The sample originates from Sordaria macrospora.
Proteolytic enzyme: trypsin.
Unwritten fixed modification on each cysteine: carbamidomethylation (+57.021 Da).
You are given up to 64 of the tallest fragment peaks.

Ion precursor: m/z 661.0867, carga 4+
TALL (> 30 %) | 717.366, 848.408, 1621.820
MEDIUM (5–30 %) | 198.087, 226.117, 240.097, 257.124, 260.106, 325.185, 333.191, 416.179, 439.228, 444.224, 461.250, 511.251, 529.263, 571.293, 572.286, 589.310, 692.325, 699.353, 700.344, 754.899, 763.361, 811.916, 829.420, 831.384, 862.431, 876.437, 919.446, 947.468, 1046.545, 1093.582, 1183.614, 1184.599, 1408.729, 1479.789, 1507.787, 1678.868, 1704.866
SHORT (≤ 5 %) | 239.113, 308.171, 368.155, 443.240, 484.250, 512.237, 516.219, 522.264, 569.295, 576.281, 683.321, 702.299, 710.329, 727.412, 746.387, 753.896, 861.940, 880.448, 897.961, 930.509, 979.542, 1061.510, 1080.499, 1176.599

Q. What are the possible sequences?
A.
1. N[Deamidated]GDKIYAIAVHPGAVNTAMQQQWK [99%]

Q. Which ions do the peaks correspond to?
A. 226.117 = internal PGA, 257.124 = internal QQ, 260.106 = internal MQ, 308.171 = internal AVH, 325.185 = internal PGAV, 333.191 = y2, 416.179 = b4, 439.228 = internal PGAVN, 443.240 = y3-H2O, 444.224 = y3-NH3, 461.250 = y3, 511.251 = b5-H2O, 512.237 = b5-NH3, 516.219 = internal MQQQ, 529.263 = b5, 572.286 = y4-NH3, 589.310 = y4, 692.325 = b6, 700.344 = y5-NH3, 717.366 = y5, 763.361 = b7, 831.384 = y6-NH3, 848.408 = y6, 861.940 = b17 2+, 876.437 = b8, 919.446 = y7, 947.468 = b9, 1046.545 = b10, 1183.614 = b11, 1408.729 = b14, 1479.789 = a15, 1507.787 = b15, 1621.820 = b16, 1704.866 = b17-H2O

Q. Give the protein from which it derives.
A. Uncharacterized protein (SMACR_03183, A0A8S8ZYU0), residues 217 to 240.

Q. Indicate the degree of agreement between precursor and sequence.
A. Using the theoretical m/z of 661.0852, one obtains an error of +2.2 ppm.

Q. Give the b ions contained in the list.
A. b4, b5, b6, b7, b8, b9, b10, b11, b14, b15, b16 and b17.

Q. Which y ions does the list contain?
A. y2, y3, y4, y5, y6 and y7.